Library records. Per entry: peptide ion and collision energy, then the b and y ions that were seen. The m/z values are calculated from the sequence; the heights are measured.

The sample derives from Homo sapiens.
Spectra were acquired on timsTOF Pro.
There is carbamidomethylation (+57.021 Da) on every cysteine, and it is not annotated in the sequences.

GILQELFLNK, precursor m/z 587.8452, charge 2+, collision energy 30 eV
374.2398:45% y_3
521.3082:52% y_4
541.2980:47% b_5
634.3923:37% y_5
763.4349:33% y_6
891.4935:100% y_7
1004.5775:51% y_8

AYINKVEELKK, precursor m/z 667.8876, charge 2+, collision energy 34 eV
388.2918:59% y_3
517.3344:23% y_4
590.3297:16% b_5
646.3770:92% y_5
689.3981:41% b_6
745.4454:100% y_6
818.4407:38% b_7
873.5404:18% y_7
947.4833:32% b_8
987.5833:73% y_8
1060.5674:51% b_9
1100.6674:10% y_9
1188.6624:17% b_10

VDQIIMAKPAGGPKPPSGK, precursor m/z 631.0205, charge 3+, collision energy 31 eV
343.1612:49% b_3
388.2191:30% y_4
448.2534:41% y_10^2+
456.2453:37% b_4
485.2718:29% y_5
496.7798:35% y_11^2+
560.8273:29% y_12^2+
569.3293:43% b_5
596.3458:83% y_13^2+
661.8661:55% y_14^2+
700.3698:6% b_6
710.4196:16% y_7
718.4081:37% y_15^2+
767.4410:6% y_8
771.4069:33% b_7
774.9501:19% y_16^2+
824.4625:29% y_9
838.9794:100% y_17^2+
895.4996:14% y_10
896.4929:55% y_18^2+
992.5524:38% y_11
1191.6844:29% y_13

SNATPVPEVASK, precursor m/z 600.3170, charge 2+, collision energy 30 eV
234.1448:75% y_2
533.2930:100% y_5
667.3409:72% b_7
729.4141:59% y_7
966.4891:41% b_10
1053.5211:23% b_11